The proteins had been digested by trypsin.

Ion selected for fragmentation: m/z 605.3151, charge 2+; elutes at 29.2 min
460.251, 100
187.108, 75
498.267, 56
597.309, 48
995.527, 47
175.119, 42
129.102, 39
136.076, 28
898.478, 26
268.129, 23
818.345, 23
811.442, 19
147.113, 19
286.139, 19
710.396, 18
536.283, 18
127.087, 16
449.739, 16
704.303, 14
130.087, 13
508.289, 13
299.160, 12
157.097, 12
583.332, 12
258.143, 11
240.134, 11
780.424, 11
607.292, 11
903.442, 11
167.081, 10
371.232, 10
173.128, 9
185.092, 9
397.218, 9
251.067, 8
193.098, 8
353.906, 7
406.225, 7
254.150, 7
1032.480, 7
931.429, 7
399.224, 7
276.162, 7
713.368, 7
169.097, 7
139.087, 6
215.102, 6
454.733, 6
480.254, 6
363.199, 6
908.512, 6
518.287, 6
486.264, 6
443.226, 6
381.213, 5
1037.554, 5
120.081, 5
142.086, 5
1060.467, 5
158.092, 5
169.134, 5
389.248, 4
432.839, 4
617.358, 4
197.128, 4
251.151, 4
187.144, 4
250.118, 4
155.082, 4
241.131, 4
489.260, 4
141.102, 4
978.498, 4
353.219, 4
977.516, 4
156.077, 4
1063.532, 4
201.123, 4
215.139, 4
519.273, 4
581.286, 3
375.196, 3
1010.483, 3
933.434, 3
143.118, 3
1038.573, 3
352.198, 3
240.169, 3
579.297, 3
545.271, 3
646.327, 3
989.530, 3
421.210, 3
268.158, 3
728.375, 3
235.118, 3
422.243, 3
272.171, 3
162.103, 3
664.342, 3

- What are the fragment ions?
  175.119 y1; 363.199 y3; 460.251 y4; 597.309 y5; 299.160 y5^2; 710.396 y6; 811.442 y7; 406.225 y7^2; 898.478 y8; 449.739 y8^2; 995.527 y9; 498.267 y9^2; 215.102 b2; 158.092 y1-17; 443.226 y4-17; 579.297 y5-18; 397.218 y7-18^2; 977.516 y9-18; 978.498 y9-17; 489.260 y9-18^2; 187.108 a2; 157.097 internal PS-28; 167.081 internal PS-18; 169.134 internal VP-28; 185.092 internal PS; 187.144 internal TL-28; 197.128 internal VP; 215.139 internal TL; 235.118 internal HP; 251.151 internal LH; 268.129 internal PST-18; 286.139 internal PST; 352.198 internal TLH; 399.224 internal PSTL; 536.283 internal PSTLH

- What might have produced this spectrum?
  DVPSTLHPSTR
Probability correct: 99%

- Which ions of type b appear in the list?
  b2.

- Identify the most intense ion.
  The annotation at m/z 460.251 is y4, which stands for the last 4 residues (PSTR), charge 1+.